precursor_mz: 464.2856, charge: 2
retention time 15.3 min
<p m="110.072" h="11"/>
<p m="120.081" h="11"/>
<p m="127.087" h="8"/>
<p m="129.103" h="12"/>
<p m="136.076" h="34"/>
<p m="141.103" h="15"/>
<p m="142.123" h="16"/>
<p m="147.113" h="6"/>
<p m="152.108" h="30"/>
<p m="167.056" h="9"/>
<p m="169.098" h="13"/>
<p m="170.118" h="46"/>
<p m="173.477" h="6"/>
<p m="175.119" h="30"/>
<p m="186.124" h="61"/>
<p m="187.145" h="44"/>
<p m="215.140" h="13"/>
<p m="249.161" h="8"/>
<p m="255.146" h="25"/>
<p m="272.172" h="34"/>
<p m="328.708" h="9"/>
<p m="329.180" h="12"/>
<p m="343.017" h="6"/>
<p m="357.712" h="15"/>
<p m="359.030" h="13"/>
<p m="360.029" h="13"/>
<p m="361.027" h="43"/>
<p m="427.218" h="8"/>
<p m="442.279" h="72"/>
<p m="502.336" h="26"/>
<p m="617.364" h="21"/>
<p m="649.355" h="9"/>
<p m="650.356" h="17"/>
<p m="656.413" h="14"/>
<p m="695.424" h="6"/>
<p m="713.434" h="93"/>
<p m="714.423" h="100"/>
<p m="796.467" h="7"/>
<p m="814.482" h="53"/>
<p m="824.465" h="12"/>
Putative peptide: LTGK(hib)GIPR
Estimated confidence: fairly confident
Elemental formula: C41H74N12O12 | Theoretical neutral mass: 926.5549 Da | Matched intensity: 39% | Protein match: DnaJ homolog subfamily A member 3, mitochondrial (Dnaja3, Q99M87) | Protein positions: 388-395 | Neutral mass: 926.557 Da
Explained peaks: 175.119 = y1; 187.145 = a2; 215.140 = b2; 255.146 = y2-NH3; 272.172 = y2; 442.279 = y4; 656.413 = y5; 713.434 = y6; 796.467 = y7-H2O; 814.482 = y7

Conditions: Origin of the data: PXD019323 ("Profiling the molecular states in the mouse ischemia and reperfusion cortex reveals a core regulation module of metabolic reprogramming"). Origin (species): Mus musculus. Digestion was done with trypsin. Tandem mass spectra were obtained on Q Exactive Plus by means of HCD fragmentation.